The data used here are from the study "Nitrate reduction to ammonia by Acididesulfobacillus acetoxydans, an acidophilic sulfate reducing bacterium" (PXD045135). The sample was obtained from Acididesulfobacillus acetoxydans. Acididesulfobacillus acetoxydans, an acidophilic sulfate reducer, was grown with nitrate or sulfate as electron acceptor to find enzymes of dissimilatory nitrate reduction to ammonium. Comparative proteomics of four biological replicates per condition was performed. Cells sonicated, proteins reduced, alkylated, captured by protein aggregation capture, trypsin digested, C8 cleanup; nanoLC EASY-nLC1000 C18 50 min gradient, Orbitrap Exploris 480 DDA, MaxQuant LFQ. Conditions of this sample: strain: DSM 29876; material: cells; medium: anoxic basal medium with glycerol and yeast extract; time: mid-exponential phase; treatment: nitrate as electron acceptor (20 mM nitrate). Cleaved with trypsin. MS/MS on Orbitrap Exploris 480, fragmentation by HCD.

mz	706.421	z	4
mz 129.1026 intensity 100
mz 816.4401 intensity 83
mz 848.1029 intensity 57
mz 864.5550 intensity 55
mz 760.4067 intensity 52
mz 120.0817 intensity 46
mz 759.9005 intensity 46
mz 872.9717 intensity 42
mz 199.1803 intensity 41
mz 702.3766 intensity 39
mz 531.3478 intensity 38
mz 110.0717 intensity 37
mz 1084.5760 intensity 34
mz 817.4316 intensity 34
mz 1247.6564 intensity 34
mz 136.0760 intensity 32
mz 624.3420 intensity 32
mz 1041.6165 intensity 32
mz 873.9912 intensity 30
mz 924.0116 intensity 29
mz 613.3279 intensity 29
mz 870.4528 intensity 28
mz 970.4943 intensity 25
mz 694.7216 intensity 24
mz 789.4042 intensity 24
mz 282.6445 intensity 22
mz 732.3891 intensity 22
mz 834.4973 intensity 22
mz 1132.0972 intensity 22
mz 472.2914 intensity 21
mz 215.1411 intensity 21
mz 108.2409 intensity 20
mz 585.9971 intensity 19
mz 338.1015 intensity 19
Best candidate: IIEKLPVALTLIDGVYTLEKGPGPTGK (0.90)
Monoisotopic mass: 2821.6205 Da | Matched intensity: 53% | Backbone bonds with an ion: 9 of 26 | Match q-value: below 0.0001 | Protein match: DUF362 domain-containing protein (DEACI_1875, A0A8S0WFN9) | Measured neutral mass: 2821.655 Da | Order not fixed by the main ion series: I1-A8, L9-T10, G14-V15, Y16-L18, G21-K27
Marked peaks: y1-H2O (129.1026), immonium Y (136.0760), a2 (199.1803), y7 (613.3279), y12^2+ (624.3420), y14^2+ (702.3766), y15^2+ (759.9005), y15^2+ M+1 (760.4067), y16^2+ (816.4401), b8 (864.5550), y9 (870.4528), y17^2+ (872.9717), b19^2+ (1041.6165), y12 (1247.6564)